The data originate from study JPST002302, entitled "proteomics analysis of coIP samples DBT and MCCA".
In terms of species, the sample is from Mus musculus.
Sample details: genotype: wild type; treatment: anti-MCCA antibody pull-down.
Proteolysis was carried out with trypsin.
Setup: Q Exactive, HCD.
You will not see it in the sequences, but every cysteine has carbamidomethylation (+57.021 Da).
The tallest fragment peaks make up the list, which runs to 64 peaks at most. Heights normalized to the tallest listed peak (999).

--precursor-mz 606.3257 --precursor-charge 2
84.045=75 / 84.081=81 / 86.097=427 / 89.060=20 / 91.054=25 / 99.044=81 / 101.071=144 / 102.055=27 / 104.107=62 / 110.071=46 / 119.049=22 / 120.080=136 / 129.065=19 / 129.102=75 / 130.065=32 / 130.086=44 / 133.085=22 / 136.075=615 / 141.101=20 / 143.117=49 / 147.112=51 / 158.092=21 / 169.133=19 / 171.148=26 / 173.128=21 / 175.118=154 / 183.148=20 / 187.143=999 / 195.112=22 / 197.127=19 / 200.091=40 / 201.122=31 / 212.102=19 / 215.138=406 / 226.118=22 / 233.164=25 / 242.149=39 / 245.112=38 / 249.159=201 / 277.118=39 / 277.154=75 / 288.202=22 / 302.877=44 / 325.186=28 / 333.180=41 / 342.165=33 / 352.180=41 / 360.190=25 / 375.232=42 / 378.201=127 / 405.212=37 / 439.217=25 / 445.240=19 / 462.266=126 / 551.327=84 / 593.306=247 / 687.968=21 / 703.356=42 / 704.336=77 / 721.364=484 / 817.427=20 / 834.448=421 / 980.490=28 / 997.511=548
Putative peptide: TLYLQMSSLR
Confidence: 0.99
Modified residues: none | Formula: C53H90N14O16S | Calculated mass: 1210.6380 Da | Bond coverage: 8 of 9
Annotation:
84.045=75 Q-NH3 immonium / 84.081=81 unknown / 86.097=427 L/I immonium / 89.060=20 unknown / 91.054=25 unknown / 99.044=81 unknown / 101.071=144 Q immonium / 102.055=27 unknown / 104.107=62 unknown / 110.071=46 unknown / 119.049=22 unknown / 120.080=136 unknown / 129.065=19 unknown / 129.102=75 unknown / 130.065=32 unknown / 130.086=44 unknown / 133.085=22 unknown / 136.075=615 Y immonium / 141.101=20 unknown / 143.117=49 unknown / 147.112=51 unknown / 158.092=21 y1-NH3 / 169.133=19 unknown / 171.148=26 unknown / 173.128=21 SL-CO internal / 175.118=154 y1 / 183.148=20 unknown / 187.143=999 a2 / 195.112=22 unknown / 197.127=19 b2-H2O / 200.091=40 unknown / 201.122=31 SL internal / 212.102=19 unknown / 215.138=406 b2 / 226.118=22 unknown / 233.164=25 unknown / 242.149=39 LQ internal / 245.112=38 unknown / 249.159=201 LY-CO internal / 277.118=39 unknown / 277.154=75 LY internal / 288.202=22 y2 / 302.877=44 unknown / 325.186=28 unknown / 333.180=41 unknown / 342.165=33 unknown / 352.180=41 y6-H2O²⁺ / 360.190=25 b3-H2O / 375.232=42 y3 / 378.201=127 b3 / 405.212=37 YLQ internal / 439.217=25 unknown / 445.240=19 y4-NH3 / 462.266=126 y4 / 551.327=84 unknown / 593.306=247 y5 / 687.968=21 unknown / 703.356=42 y6-H2O / 704.336=77 y6-NH3 / 721.364=484 y6 / 817.427=20 y7-NH3 / 834.448=421 y7 / 980.490=28 y8-NH3 / 997.511=548 y8